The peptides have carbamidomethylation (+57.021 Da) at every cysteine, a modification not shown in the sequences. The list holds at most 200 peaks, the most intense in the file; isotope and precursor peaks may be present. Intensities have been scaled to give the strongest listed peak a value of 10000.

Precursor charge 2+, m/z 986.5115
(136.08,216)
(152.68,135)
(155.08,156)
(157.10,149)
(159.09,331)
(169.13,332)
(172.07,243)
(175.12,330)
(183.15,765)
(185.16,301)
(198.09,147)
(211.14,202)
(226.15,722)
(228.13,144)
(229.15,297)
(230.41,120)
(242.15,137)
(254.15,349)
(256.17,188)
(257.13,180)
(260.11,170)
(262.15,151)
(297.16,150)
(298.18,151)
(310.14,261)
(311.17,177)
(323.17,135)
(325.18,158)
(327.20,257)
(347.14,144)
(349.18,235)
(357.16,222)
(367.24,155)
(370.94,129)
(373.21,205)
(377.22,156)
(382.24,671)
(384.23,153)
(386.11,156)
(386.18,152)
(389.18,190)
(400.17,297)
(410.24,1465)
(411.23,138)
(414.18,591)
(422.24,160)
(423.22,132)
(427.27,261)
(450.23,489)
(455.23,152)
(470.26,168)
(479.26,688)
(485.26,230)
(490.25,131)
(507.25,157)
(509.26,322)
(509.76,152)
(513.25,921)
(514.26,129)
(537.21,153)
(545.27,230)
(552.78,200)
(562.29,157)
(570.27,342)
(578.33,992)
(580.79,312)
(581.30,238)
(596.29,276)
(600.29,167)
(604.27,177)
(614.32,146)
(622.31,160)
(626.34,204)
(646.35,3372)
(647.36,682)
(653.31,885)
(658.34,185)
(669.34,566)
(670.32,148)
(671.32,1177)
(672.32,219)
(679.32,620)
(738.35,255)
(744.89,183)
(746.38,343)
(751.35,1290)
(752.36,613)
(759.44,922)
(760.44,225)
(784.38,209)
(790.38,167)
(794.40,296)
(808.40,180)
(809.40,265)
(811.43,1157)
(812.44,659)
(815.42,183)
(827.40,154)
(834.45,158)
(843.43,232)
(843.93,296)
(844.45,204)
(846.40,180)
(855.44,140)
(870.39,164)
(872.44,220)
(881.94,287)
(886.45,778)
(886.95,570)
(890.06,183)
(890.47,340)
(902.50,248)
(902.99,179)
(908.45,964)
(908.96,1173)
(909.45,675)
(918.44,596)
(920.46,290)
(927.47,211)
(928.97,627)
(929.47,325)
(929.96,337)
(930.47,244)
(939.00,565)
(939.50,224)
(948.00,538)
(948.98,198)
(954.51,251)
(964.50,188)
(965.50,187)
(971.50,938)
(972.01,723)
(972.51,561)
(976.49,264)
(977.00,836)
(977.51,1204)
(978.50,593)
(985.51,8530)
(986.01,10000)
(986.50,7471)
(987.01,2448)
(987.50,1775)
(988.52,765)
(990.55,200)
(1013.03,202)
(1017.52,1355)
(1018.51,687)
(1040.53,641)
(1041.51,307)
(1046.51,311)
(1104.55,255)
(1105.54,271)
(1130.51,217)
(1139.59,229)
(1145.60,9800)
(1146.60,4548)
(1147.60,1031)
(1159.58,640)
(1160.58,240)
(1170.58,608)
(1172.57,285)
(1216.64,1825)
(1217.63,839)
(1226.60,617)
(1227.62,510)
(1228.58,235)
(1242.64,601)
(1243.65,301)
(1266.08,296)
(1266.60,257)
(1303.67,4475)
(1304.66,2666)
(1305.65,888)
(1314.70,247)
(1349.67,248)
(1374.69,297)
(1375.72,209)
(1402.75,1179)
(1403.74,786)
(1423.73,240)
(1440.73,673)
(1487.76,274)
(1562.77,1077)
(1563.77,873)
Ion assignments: 175.12 y1, 262.15 y2, 349.18 y3, 450.23 y4, 646.35 y6, 759.44 y7, 890.47 y8, 977.51 y9, 1145.60 y11, 1216.64 y12, 1303.67 y13, 1402.75 y14, 1562.77 y15, 908.45 y18^2, 157.10 b1, 311.17 b3, 410.24 b4, 570.27 b5, 669.34 b6, 827.40 b8, 1423.73 b14, 738.35 b7-H2O, 809.40 b8-H2O, 382.24 a4, 986.50 precursor^2, 155.08 internal GP, 183.15 internal LP-CO, 211.14 internal LP, 254.15 internal GPV, 260.11 internal VC, 298.18 internal PVT, 347.14 internal CVS, 357.16 internal PVC, 414.18 internal GPVC, 647.36 y6 M+1, 760.44 y7 M+1, 978.50 y9 M+1, 987.01 precursor^2 M+1, 987.50 precursor^2 M+2, 1146.60 y11 M+1, 1147.60 y11 M+2, 1217.63 y12 M+1, 1304.66 y13 M+1, 1563.77 y15 M+1
Candidate peptides:
1. (+43.01)-LGPVCVSAPASMLPVTSSR (fairly confident, 90%)
PTMs: carbamylation on the N-terminus; Chemical formula: C83H142N24O27S2; Explained intensity: 46%; Backbone bonds with an ion: 16 of 18; From protein: PR domain zinc finger protein 2 (PRDM2, Q13029); Observed mass: 1971.008 Da

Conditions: Sampled organism(s): Homo sapiens. The sample: strain: U2OS; treatment: hydroxyurea; time: 2 h; extract: His10-SUMO-2 conjugate purification (denaturing). The protein sample was treated with trypsin for digestion. The technique used to fragment the peptides was HCD.